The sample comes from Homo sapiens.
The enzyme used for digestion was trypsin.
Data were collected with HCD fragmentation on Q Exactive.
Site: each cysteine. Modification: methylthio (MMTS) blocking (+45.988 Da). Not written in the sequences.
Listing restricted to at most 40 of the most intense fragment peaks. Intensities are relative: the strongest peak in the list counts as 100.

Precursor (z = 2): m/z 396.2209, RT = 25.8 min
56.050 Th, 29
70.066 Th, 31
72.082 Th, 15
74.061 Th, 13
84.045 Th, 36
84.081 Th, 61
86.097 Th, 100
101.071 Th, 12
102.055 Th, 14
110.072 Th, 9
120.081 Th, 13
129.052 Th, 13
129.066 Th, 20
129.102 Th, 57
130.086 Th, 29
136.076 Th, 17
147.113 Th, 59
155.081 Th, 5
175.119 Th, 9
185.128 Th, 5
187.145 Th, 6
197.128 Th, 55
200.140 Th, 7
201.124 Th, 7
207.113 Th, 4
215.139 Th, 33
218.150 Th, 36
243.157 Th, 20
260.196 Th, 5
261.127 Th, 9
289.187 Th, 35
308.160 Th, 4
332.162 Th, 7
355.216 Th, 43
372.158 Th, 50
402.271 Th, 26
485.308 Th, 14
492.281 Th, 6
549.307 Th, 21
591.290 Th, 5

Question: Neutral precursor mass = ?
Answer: It comes to 790.427 Da, via (m/z − 1.00728) × 2.

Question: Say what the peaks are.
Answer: 84.045 [imm E-18]; 84.081 [imm K-17]; 86.097 [imm L/I]; 102.055 [a1]; 129.102 [y1-18]; 130.086 [y1-17]; 147.113 [y1]; 185.128 [int. LA]; 200.140 [y2-18]; 201.124 [y2-17]; 215.139 [a2]; 218.150 [y2]; 261.127 [int. IM(+15.99)]; 289.187 [y3]; 332.162 [int. M(+15.99)LA]; 372.158 [b3-18]; 402.271 [y4]; 485.308 [y5-64]; 549.307 [y5]

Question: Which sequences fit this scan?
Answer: EIM(+15.99)LAAK (confident, 99%)